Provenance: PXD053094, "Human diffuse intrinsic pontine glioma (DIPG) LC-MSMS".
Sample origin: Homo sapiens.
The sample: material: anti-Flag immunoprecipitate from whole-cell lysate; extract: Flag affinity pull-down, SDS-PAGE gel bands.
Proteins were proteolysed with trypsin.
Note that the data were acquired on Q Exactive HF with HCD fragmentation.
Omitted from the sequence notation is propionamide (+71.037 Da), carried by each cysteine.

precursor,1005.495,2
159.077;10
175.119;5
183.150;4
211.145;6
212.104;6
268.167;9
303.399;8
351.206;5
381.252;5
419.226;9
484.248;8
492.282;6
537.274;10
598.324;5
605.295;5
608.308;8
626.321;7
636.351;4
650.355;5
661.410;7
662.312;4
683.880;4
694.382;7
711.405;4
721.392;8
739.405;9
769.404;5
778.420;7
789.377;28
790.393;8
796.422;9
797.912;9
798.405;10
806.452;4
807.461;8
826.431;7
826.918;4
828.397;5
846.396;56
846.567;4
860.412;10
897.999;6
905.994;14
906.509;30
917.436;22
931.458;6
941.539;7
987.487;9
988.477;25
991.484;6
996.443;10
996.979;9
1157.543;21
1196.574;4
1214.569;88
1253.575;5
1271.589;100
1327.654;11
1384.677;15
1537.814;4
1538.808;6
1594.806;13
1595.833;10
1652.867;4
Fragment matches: none
Proposed sequence: no confident match
Precursor neutral mass: 2008.975 Da